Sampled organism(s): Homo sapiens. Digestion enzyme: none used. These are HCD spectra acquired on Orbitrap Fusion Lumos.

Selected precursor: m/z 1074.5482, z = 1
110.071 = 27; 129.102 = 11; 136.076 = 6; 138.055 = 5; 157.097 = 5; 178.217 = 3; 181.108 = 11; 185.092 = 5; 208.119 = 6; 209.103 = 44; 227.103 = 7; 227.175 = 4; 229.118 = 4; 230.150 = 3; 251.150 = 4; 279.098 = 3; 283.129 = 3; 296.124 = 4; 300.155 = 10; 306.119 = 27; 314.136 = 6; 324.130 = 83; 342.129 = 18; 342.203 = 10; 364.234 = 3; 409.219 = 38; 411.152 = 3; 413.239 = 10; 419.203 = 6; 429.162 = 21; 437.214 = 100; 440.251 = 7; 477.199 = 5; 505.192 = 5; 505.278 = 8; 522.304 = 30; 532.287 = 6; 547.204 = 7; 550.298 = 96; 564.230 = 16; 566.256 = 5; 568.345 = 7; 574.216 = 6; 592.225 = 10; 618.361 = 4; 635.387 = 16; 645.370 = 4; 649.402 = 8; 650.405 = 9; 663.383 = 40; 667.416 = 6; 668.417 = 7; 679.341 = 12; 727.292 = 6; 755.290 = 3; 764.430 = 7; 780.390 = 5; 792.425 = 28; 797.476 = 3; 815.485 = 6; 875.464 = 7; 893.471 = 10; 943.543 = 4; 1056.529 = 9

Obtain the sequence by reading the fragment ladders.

Precursor neutral mass is 1073.541 Da (m/z 1074.5482, charge state 1+).

Reading the b ions from the N-terminus, with a proton (1.007) as the start:
b2 209.103: +208.096 = a mass that would fit A + H
b3 324.130: +115.027 = D
b4 437.214: +113.084 = L/I
b5 550.298: +113.084 = L/I
b6 663.383: +113.085 = L/I
b7 792.425: +129.042 = E
b8 893.471: +101.046 = T
Step from the final b ion to the whole peptide (MH+ - H2O): 163.07 = Y

These steps get as far as <208.096>DLLLETY, leaving the gaps open. Mass does not tell L from I, so L stands for either.

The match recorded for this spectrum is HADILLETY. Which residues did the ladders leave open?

- HA: calculated 208.096, observed 208.096
Whole peptide: calculated 1073.539 Da, measured 1073.541.

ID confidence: near certain
Assigned peaks:
m/z 437.21: b4
m/z 550.30: b5
m/z 324.13: b3
m/z 209.10: b2
m/z 663.38: b6
m/z 409.22: a4
m/z 522.30: a5
m/z 792.43: b7
m/z 110.07: imm(H)
m/z 635.39: a6
m/z 181.11: a2
m/z 413.24: internal ADIL
m/z 300.16: internal ADI
m/z 342.20: internal DIL
m/z 893.47: b8
m/z 1056.53: precursor-H2O
m/z 875.46: b8-H2O
m/z 764.43: a7
m/z 532.29: b5-H2O
m/z 136.08: imm(Y)
m/z 419.20: b4-H2O
m/z 229.12: internal DI
m/z 227.18: internal IL
m/z 645.37: b6-H2O
m/z 283.13: y2